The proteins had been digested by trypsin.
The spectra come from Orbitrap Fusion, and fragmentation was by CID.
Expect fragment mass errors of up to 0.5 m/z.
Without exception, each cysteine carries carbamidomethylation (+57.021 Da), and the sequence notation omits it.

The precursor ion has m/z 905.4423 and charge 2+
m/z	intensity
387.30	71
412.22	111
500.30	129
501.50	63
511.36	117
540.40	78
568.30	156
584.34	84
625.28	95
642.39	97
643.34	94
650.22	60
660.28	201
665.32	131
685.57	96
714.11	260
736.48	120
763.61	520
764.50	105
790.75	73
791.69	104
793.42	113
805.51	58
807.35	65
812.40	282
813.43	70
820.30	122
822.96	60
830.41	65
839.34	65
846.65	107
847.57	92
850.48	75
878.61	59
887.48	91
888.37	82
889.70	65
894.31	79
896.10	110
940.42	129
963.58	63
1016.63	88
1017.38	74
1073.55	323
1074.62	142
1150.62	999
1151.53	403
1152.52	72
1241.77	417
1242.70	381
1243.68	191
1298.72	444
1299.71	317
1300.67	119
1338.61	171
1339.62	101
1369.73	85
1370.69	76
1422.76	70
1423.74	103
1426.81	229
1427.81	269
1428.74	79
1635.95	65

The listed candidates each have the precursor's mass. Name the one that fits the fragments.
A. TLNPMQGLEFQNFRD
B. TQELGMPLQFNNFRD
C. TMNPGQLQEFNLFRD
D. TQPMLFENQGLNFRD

Answer: B, TQELGMPLQFNNFRD. Compare the matched b and y ions: 2 for A, 8 for B, 3 for C and 4 for D.

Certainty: 0.99
Identified fragments:
1150.62  y9
1151.53  y9 M+1
812.40  y6
660.28  b6
1338.61  y11
665.32  y5
940.42  y7
511.36  b5-H2O
1339.62  y11 M+1
642.39  b6-H2O
790.75  y13++
813.43  y6 M+1